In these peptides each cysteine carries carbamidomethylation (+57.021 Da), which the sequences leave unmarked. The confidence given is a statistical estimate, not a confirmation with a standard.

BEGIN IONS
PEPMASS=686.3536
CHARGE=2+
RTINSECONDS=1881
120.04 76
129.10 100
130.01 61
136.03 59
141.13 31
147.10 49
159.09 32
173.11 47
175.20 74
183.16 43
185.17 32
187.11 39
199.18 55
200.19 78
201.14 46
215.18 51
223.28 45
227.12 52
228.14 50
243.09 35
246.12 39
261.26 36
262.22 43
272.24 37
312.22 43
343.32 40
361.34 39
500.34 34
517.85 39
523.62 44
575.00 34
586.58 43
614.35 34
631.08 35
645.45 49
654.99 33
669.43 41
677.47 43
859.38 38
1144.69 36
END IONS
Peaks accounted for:
mz,ion
120.04,Imm-F
175.20,y1
200.19,a2
312.22,y2
343.32,b3
677.47,precursor-H2O²⁺
859.38,y7
1144.69,y10
Potential peptides:
* NIDAVFLATDHR (strong)
PTMs: none
Chemical formula: C60H94N18O19
Share of listed intensity explained: 23%
Bonds covered: 5 of 11
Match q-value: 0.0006

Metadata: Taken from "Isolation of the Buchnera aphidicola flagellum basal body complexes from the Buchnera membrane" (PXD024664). Source species: Buchnera aphidicola str. APS (Acyrthosiphon pisum). Sample details: strain: APS (symbiont of Acyrthosiphon pisum); material: Buchnera cells isolated from pea aphids; host: Acyrthosiphon pisum line LSR1, 4th instar. The protease used was trypsin. The peptides were measured on Orbitrap Fusion. Fragment m/z values are accurate only to about 0.5.